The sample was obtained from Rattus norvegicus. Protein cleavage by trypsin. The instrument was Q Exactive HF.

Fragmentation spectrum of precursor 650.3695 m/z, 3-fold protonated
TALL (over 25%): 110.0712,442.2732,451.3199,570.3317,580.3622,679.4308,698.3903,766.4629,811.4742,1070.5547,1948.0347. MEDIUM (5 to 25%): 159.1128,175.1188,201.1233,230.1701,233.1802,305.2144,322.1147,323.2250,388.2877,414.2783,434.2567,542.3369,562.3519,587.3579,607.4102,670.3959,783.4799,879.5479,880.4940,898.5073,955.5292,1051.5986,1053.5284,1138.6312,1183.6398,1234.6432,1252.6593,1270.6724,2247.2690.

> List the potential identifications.
1. [+304.2071]-HQQLSGDLSVEK[+304.2071]	0.99

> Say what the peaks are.
immonium H at 110.0712, int. LS at 201.1233, tag ion at 305.2144, a1 at 414.2783, b1 at 442.2732, y1 at 451.3199, a2 at 542.3369, y2-H2O at 562.3519, b2 at 570.3317, y2 at 580.3622, a3 at 670.3959, y3 at 679.4308, b3 at 698.3903, y4 at 766.4629, a4 at 783.4799, b4 at 811.4742, y5 at 879.5479, b5-H2O at 880.4940, b5 at 898.5073, b6 at 955.5292, y7 at 1051.5986, b7-NH3 at 1053.5284, b7 at 1070.5547, y8 at 1138.6312, b8 at 1183.6398, b9-H2O at 1252.6593, b9 at 1270.6724

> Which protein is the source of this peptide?
Microtubule-associated serine/threonine-protein kinase 1 (Mast1, Q810W7), residues 891 to 902 (not unique: other genes encoding it, 1).